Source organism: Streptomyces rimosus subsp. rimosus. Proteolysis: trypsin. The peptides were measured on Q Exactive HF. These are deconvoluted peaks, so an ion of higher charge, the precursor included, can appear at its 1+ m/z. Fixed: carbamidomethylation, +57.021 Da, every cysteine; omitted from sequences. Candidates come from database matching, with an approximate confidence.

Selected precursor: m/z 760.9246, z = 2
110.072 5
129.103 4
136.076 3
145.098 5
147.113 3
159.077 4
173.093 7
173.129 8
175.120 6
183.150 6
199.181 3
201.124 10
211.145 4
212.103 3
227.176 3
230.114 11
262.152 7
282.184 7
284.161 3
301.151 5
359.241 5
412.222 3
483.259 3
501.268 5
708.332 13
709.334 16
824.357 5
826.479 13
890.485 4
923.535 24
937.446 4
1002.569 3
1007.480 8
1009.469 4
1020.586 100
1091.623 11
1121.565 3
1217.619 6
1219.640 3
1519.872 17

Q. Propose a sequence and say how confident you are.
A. SITQAPPPAALDALR
Confidence in the match: 99%

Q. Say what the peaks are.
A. 173.129 = a2 | 175.120 = y1 | 201.124 = b2 | 212.103 = internal TQ-H2O | 230.114 = internal TQ | 284.161 = b3-H2O | 301.151 = internal TQA | 359.241 = y3 | 412.222 = b4-H2O | 483.259 = b5-H2O | 501.268 = b5 | 826.479 = y8 | 923.535 = y9 | 1002.569 = y10-H2O | 1020.586 = y10 | 1091.623 = y11

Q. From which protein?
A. HTH-type transcriptional regulator CdhR (cdhR9, A0ABY3Z817), residues 113 to 127.

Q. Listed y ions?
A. y1, y3, y8, y9, y10 and y11.

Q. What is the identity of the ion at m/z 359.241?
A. m/z: 359.241 | Ion: y3 | Description: the last 3 residues (ALR), charge 1+